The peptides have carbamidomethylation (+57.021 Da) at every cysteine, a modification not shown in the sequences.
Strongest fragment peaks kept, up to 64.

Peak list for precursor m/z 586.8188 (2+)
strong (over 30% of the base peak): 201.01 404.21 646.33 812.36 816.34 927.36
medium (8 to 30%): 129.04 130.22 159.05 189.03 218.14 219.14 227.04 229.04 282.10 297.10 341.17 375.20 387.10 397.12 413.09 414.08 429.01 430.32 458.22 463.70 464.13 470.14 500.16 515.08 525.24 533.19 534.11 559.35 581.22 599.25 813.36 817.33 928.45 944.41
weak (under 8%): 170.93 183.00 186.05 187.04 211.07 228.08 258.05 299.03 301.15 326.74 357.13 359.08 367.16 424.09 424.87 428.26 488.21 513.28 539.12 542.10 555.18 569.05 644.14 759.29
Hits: {"DLQGIIEWAK": 0.99}
Modifications: none | Elemental formula: C54H85N13O16 | Calculated mass: 1171.6237 Da | From protein: L-glutamate gamma-semialdehyde dehydrogenase (Tery_3446, Q10YY5) | Residues: 292-301 | Order taken from the database: D1-L2, A9-K10
Fragment matches: 129.04 (y1-H2O), 159.05 (imm W), 201.01 (a2), 211.07 (b2-H2O), 218.14 (y2), 229.04 (b2), 357.13 (b3), 387.10 (y3-NH3), 397.12 (b4-NH3), 404.21 (y3), 414.08 (b4), 533.19 (y4), 534.11 (y4 13C), 646.33 (y5), 759.29 (y6), 816.34 (y7), 817.33 (y7 13C), 944.41 (y8)

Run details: Sample organism: Trichodesmium erythraeum IMS101. The sample: strain: IMS101. Enzymatic digestion was performed using trypsin. Acquisition was done on Orbitrap Fusion. Fragments were measured at unit resolution, so match them within 0.5 m/z.